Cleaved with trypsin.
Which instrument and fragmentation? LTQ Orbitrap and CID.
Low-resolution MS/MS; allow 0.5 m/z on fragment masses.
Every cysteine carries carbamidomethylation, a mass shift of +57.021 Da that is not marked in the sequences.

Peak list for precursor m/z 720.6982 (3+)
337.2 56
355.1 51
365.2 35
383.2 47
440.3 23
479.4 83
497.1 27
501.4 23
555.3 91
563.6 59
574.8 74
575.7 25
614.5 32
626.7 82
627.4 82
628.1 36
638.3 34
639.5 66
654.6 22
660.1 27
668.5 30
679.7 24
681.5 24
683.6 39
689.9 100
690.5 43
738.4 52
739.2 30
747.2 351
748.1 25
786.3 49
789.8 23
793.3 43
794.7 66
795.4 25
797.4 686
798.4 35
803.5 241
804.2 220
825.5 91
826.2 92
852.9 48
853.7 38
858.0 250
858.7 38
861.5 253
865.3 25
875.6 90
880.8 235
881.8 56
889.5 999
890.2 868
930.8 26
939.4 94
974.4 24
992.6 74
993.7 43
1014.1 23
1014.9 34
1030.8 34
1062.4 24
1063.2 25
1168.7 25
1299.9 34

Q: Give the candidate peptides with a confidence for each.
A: [Gln->pyro-Glu]-QATVGDINTERPGMLDFKGK (confident, 99%)

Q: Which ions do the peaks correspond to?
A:
479.4: y4
992.6: y9
639.5: y11²⁺
689.9: y12²⁺
747.2: y13²⁺
803.5: y14²⁺
889.5: y16²⁺
939.4: y17²⁺
626.7: y17³⁺
383.2: b4
440.3: b5
555.3: b6
668.5: b7
1168.7: b11
365.2: b4-H2O
880.8: y16-H2O²⁺ or y16-NH3²⁺
993.7: y9 isotope